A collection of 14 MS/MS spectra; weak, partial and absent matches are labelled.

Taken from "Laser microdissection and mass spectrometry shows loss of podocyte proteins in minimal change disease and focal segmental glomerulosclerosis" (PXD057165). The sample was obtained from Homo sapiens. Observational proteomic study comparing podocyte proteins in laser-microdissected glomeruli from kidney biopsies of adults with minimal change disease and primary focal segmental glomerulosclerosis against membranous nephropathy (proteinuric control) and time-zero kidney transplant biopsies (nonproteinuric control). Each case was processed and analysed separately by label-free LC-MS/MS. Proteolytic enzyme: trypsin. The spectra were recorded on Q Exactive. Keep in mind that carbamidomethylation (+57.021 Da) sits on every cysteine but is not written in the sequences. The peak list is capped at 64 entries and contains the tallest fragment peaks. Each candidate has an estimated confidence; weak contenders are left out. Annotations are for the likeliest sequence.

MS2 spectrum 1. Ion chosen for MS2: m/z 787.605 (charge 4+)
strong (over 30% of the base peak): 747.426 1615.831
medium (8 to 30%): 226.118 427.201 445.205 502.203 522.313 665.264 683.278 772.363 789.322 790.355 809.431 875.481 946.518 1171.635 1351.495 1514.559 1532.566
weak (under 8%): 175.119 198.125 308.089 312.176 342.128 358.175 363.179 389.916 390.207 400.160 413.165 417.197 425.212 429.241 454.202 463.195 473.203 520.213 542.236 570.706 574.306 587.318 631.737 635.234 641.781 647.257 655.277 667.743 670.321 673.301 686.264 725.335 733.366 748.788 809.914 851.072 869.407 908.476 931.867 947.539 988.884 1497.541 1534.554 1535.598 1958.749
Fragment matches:
175.12  y1 +R
312.18  y2 +H
522.31  y4 +PI
747.43  y6 +PQ
875.48  y7 +Q
946.52  y8 +A
1171.64  y10 +PQ
1615.83  y14
570.71  b10 2+
1532.57  b13 +QTY
988.88  b17 2+
1351.50  b12-H2O
1514.56  b13-H2O
1958.75  b17-H2O
198.13  internal PQ-CO
226.12  internal PQ
358.18  internal YPP
425.21  internal PQAQ
445.21  internal PPYS
670.32  internal PPYSPQ
Assignment: EDSSGM(+15.99)HHENQTYPPYSPQAQPQPIHR
Assignment confidence: high, 90%
Competing matches: none
Monoisotopic mass: 3146.3901 Da
Bond coverage: 9 of 26
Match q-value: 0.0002

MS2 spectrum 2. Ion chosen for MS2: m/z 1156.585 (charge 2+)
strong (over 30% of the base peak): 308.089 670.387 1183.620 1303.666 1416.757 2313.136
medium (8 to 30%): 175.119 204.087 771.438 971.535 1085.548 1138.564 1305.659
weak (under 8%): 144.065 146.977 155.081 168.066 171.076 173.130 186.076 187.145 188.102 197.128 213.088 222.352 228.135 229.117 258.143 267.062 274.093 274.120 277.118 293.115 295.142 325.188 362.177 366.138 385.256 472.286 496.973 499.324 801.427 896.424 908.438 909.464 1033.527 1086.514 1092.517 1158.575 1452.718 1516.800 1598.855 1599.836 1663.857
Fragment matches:
175.12  y1 +R
385.26  y3 +PI
472.29  y4 +S
670.39  y6 +PT
771.44  y7 +T
1085.55  y10 +DQA
1303.67  y12 +FA
1416.76  y13 +L
896.42  b9
1598.86  y15-CH4SO
1138.56  b11-H2O
362.18  internal TIM(+15.99)
Assignment: GAGSYTIM(+15.99)VLFADQATPTSPIR
Assignment confidence: high, 90%
Competing matches: none
Monoisotopic mass: 2311.1518 Da
Bond coverage: 8 of 21
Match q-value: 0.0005

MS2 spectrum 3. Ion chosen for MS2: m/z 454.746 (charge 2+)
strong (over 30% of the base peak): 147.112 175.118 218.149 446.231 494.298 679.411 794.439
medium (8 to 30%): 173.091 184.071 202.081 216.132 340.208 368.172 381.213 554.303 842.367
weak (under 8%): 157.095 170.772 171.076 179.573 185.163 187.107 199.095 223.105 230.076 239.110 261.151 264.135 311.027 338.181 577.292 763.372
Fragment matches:
147.11  y1 +K
218.15  y2 +A
381.21  y3 +Y
494.30  y4 +L
679.41  y6 +GK
340.21  y6 2+
794.44  y7 +D
230.08  b2 +ND
199.10  b4-H2O 2+
202.08  a2
446.23  precursor-NH3 2+
Assignment: NDGKLYAK
Assignment confidence: very high, 99%
Competing matches: none
Monoisotopic mass: 907.4763 Da
Bond coverage: 6 of 7
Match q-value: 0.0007

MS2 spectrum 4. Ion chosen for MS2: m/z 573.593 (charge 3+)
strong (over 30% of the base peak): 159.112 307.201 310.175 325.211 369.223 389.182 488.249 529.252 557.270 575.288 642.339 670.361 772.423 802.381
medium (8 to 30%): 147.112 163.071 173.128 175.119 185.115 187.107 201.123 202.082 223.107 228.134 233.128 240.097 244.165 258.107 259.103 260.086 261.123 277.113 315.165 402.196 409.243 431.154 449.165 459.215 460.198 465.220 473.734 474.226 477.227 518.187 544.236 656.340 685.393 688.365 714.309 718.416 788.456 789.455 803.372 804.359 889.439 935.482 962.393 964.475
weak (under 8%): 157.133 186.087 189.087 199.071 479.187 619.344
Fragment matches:
175.12  y1 +R
369.22  y3 +PP
185.12  y3 2+
529.25  y4 +C
642.34  y5 +I
802.38  y6 +C
518.19  b4
714.31  b6-H2O
Assignment: LCDELTGQCICPPR
Assignment confidence: high, 90%
Competing matches: none
Monoisotopic mass: 1717.7586 Da
Bond coverage: 6 of 13
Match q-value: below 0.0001

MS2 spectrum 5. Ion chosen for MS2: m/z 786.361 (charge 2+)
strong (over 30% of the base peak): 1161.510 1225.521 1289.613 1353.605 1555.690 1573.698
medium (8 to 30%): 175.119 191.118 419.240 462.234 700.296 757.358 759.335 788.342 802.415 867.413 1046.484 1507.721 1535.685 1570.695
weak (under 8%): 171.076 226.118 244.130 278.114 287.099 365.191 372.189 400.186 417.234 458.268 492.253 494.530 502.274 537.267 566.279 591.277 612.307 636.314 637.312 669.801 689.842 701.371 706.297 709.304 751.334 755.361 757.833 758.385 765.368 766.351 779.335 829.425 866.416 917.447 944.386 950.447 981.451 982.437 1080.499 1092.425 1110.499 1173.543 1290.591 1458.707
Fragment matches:
175.12  y1 +R
419.24  y3 +PF
566.28  y4 +M(+15.99)
637.31  y5 +A
765.37  y6 +Q
866.42  y7 +T
981.45  y8 +D
1110.50  y9 +E
1225.52  y10 +D
1353.61  y11 +K
462.23  b4
591.28  b5 +E
706.30  b6 +D
502.27  y4-CH4SO
701.37  y6-CH4SO
802.42  y7-CH4SO
917.45  y8-CH4SO
1046.48  y9-CH4SO
1161.51  y10-CH4SO
1289.61  y11-CH4SO
191.12  a2
Assignment: AFKDEDTQAM(+15.99)PFR
Assignment confidence: very high, 99%
Competing matches: none
Monoisotopic mass: 1570.7086 Da
Bond coverage: 10 of 12
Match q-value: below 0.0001

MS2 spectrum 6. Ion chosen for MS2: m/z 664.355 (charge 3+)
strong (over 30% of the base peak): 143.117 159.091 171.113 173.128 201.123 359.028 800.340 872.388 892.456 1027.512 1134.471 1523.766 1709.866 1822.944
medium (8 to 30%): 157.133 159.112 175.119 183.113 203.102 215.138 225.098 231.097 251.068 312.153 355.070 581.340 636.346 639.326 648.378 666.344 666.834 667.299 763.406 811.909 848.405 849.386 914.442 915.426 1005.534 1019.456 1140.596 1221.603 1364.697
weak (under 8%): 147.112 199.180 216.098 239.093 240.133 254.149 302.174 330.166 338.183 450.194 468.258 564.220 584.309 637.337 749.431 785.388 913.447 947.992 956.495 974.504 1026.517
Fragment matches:
175.12  y1 +R
225.10  y3 2+ +CN
564.22  y4 +D
800.34  y6 +HV
913.45  y7 +L
1026.52  y8 +L
171.11  b2 +VA
143.12  a2
Assignment: VALSVSASHLLLHVDCNR
Assignment confidence: high, 90%
Competing matches: none
Monoisotopic mass: 1990.0418 Da
Bond coverage: 7 of 17
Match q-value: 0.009

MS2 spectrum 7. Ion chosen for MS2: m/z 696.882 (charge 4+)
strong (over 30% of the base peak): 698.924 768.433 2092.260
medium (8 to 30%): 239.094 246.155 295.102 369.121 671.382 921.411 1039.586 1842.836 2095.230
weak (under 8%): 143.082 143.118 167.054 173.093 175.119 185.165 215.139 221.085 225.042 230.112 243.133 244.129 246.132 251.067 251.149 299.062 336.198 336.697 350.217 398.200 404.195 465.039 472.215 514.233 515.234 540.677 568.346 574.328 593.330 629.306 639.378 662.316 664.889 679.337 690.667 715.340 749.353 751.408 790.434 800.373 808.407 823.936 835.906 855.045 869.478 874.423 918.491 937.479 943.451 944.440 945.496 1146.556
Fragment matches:
175.12  y1 +R
574.33  y5
671.38  y6 +P
336.20  y6 2+
768.43  y7 +P
664.89  y12 2+
790.43  y21 3+
143.08  b2 +AA
751.41  y7-NH3
398.20  b5-H2O
Assignment: AAATTPTKVYSEVHFTLAKPPSVVNR
Assignment confidence: high, 90%
Competing matches: none
Monoisotopic mass: 2783.4970 Da
Bond coverage: 7 of 25
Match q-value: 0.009

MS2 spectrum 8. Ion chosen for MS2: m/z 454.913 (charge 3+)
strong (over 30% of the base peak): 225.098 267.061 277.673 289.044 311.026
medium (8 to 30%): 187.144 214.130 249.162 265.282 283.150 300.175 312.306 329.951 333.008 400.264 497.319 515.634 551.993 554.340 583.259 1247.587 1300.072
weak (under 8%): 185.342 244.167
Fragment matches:
497.32  y4
249.16  y4 2+
554.34  y5 +G
277.67  y5 2+
214.13  b2 +RG
Assignment: RGPPSEAGGGKPPR
Assignment confidence: low, 60%
Competing matches: none

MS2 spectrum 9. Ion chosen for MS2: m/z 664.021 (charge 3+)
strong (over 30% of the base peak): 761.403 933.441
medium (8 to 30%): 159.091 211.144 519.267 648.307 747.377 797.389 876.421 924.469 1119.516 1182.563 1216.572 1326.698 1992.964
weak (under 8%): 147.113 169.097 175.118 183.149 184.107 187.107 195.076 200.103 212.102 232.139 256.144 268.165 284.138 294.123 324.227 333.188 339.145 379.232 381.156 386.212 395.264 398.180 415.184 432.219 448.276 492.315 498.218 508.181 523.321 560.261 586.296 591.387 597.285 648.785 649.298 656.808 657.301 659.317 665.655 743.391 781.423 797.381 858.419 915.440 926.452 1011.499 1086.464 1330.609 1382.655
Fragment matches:
147.11  y1 +K
448.28  y4 +TTV
761.40  y7 +PSE
924.47  y8 +Y
1011.50  y9 +S
1182.56  y11 +GN
187.11  b2 +VS
1326.70  b13
743.39  y7-H2O
169.10  b2-H2O
268.17  b3-H2O
591.39  b6-H2O
324.23  internal PLI
395.26  internal PLIA
415.18  internal PSET
523.32  internal PLIAQ
Assignment: VSVPLIAQGNSYPSETTVK
Assignment confidence: high, 90%
Competing matches: none
Monoisotopic mass: 1989.0419 Da
Bond coverage: 8 of 18
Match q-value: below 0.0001

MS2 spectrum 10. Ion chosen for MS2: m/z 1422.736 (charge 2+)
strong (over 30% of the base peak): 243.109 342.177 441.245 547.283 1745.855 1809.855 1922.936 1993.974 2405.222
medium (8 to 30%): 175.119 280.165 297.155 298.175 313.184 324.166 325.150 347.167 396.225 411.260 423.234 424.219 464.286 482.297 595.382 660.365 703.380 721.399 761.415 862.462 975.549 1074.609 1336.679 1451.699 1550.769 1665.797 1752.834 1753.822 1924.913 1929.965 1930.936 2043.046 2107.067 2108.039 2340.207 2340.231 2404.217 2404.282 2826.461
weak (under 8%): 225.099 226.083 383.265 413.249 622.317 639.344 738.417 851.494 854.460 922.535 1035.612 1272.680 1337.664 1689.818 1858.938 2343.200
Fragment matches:
175.12  y1 +R
347.17  y3 +GD
547.28  y5 +SL
660.37  y6 +L
761.42  y7 +T
862.46  y8 +T
975.55  y9 +L
1074.61  y10 +V
1336.68  y12 +M(+15.99)D
1451.70  y13 +D
1550.77  y14 +V
1665.80  y15 +D
1752.83  y16 +S
1809.86  y17 +G
1922.94  y18 +L
1993.97  y19 +A
2107.07  y20 +L
2404.22  y23 +PTV
243.11  b2 +QN
342.18  b3 +V
441.25  b4 +V
639.34  b6 +PT
738.42  b7 +V
851.49  b8 +L
922.54  b9 +A
1035.61  b10 +L
1272.68  y12-CH4SO
1745.86  y17-CH4SO
1858.94  y18-CH4SO
1929.97  y19-CH4SO
2043.05  y20-CH4SO
2340.23  y23-CH4SO
225.10  b2-H2O
226.08  b2-NH3
324.17  b3-H2O
325.15  b3-NH3
423.23  b4-H2O
424.22  b4-NH3
622.32  b6-NH3
1753.82  b17-NH3
413.25  a4
280.17  internal VPT-H2O
298.18  internal VPT
313.18  internal NVV
411.26  internal PTVL
482.30  internal PTVLA
595.38  internal PTVLAL
Assignment: QNVVPTVLALGSDVDM(+15.99)DVLTTLSLGDR
Assignment confidence: very high, 99%
Competing matches: none
Monoisotopic mass: 2843.4586 Da
Bond coverage: 21 of 26
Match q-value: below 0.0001

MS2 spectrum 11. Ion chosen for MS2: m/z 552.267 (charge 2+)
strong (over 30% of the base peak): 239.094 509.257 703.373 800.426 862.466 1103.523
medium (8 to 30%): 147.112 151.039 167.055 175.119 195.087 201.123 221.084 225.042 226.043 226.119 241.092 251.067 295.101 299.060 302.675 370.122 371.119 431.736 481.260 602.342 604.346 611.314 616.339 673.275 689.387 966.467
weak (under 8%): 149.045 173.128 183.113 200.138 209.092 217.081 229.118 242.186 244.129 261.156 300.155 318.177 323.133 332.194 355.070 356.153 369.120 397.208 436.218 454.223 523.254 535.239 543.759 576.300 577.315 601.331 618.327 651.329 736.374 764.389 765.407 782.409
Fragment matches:
147.11  y1 +K
261.16  y2 +N
318.18  y3 +G
966.47  y8
195.09  b2 +HG
673.28  b5 +EYW
244.13  y2-NH3
1103.52  precursor
Assignment: HGEYWLGNK
Assignment confidence: high, 90%
Competing matches: none
Monoisotopic mass: 1102.5196 Da
Bond coverage: 6 of 8
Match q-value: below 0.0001

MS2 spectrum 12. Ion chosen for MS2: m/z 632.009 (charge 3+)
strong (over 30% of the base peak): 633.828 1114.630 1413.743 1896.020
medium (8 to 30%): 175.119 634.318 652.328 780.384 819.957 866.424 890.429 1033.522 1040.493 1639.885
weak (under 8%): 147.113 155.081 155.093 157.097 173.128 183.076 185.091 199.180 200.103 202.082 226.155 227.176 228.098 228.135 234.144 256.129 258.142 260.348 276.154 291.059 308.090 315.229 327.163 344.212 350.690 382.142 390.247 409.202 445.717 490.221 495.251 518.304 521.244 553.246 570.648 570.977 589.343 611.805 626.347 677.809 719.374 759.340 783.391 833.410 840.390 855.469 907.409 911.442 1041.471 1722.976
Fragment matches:
175.12  y1 +R
390.25  y3 +SK
1114.63  y10
1413.74  y13 +PSD
819.96  y15 2+ +PK
855.47  y16 2+ +A
570.65  y16 3+
185.09  b2 +SP
256.13  b3 +A
780.38  b8
157.10  a2
228.14  a3
Assignment: SPAPKPSDLRPGDVSSKR
Assignment confidence: high, 90%
Competing matches: none
Monoisotopic mass: 1893.0068 Da
Bond coverage: 6 of 17
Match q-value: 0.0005

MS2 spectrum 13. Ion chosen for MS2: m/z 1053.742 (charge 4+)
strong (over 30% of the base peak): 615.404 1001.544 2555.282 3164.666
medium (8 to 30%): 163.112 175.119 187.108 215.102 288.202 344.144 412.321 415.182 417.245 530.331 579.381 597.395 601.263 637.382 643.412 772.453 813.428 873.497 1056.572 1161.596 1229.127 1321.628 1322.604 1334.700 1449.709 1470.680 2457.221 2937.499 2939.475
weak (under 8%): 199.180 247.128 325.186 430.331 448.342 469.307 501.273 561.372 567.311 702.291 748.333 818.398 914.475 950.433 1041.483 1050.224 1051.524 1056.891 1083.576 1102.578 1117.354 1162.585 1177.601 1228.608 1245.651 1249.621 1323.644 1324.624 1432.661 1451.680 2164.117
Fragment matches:
175.12  y1 +R
288.20  y2 +L
417.25  y3 +E
530.33  y4 +I
643.41  y5 +I
772.45  y6 +E
873.50  y7 +T
1001.54  y8 +Q
1161.60  y9 +C
1321.63  y10 +C
215.10  b2 +DV
344.14  b3 +E
415.18  b4 +A
601.26  b5 +W
748.33  b6 +F
1432.66  y11-NH3
187.11  a2
Assignment: DVEAWFNTQTEELNQQVVSSSEQLQCCQTEIIELR
Assignment confidence: high, 90%
Competing matches: none
Monoisotopic mass: 4210.9423 Da
Bond coverage: 15 of 34
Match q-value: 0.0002

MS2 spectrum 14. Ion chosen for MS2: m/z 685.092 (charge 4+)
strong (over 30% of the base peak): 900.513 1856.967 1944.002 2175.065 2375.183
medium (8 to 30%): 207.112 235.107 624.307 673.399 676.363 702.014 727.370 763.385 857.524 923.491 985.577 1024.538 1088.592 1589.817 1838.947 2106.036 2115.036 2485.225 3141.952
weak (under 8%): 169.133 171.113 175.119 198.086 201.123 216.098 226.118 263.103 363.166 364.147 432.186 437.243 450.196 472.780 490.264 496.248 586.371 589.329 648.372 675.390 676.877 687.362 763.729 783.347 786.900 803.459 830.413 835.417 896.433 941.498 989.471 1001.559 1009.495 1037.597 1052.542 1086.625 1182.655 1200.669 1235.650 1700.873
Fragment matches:
175.12  y1 +R
1235.65  y11
1589.82  y15
1856.97  y18 +PGL
1944.00  y19 +S
702.01  y20 3+ +C
2175.07  y21 +A
763.39  y22 3+ +L
2375.18  y23 +S
235.11  b2 +SF
363.17  b3 +Q
450.20  b4 +S
786.90  y15-NH3 2+
1838.95  y18-H2O
2485.23  y24-H2O
432.19  b4-H2O
207.11  a2
171.11  internal GL
198.09  internal QS-H2O
201.12  internal SL
216.10  internal QS
Assignment: SFQSLACSPGLPAADRLSYSGRPGSR
Assignment confidence: high, 90%
Competing matches: none
Monoisotopic mass: 2736.3402 Da
Bond coverage: 10 of 25
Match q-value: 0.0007